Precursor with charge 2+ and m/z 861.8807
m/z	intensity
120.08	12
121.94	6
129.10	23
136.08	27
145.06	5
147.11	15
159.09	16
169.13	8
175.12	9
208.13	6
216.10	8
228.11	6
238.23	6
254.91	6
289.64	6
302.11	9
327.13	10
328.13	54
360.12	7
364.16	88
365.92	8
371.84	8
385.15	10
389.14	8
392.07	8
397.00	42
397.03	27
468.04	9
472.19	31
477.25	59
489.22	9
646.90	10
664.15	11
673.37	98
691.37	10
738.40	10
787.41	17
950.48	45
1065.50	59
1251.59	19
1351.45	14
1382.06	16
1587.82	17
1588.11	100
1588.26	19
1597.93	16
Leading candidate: C(+39.99)IAGSWDYNPVIGC(+57.02)K [0.70]
Peak identities:
- y1-H2O, 129.10
- imm Y, 136.08
- GS internal, 145.06
- y1, 147.11
- imm W, 159.09
- AGS internal, 216.10
- WD internal, 302.11
- b3, 328.13
- y3, 364.16
- b4, 385.15
- SWD internal, 389.14
- b5, 472.19
- y4, 477.25
- y6, 673.37
- y7, 787.41
- y8, 950.48
- y9, 1065.50
- y10, 1251.59

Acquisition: The sample derives from Schistosoma mansoni. Recorded for this sample: material: esophageal fragment of adult worm; time: adult, 45 days after mouse infection. Proteins were cut into peptides with trypsin. MS/MS acquired on Q Exactive HF.